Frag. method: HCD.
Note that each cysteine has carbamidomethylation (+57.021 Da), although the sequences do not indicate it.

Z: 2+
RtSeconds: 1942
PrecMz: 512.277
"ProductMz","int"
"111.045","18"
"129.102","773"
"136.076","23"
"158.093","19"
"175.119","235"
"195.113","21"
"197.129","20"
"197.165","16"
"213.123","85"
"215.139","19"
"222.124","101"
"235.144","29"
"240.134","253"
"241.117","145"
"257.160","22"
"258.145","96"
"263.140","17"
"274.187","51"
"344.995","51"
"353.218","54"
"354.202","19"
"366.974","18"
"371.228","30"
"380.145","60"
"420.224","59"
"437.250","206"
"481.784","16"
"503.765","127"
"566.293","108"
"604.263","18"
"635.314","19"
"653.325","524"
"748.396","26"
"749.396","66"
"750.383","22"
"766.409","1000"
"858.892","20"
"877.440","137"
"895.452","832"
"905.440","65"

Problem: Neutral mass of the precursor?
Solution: Take the m/z, subtract 1.00728, multiply what remains by 2, and you get 1022.539 Da.

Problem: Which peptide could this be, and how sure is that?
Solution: KELSEYVR [confident]

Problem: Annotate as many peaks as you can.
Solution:
ion	m/z
y1	175.119
y2	274.187
y3	437.250
y4	566.293
y5	653.325
y6	766.409
y7	895.452
b2	258.145
b3	371.228
y1-NH3	158.093
y2-NH3	257.160
y3-NH3	420.224
y5-H2O	635.314
y6-H2O	748.396
y7-H2O	877.440
b2-H2O	240.134
b2-NH3	241.117
b3-H2O	353.218
b3-NH3	354.202
prec-NH3^2	503.765
YV-CO internal	235.144
YV internal	263.140
SEY internal	380.145
imm. Y	136.076

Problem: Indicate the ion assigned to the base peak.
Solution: Peak m/z 766.409 -> y6: the last 6 residues (LSEYVR), charge 1+.

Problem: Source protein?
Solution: eIF5-mimic protein 2 (BZW1, Q7L1Q6), residues 239 to 246.

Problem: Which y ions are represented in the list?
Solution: y1, y2, y3, y4, y5, y6 and y7.

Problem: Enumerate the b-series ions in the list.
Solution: b2 and b3.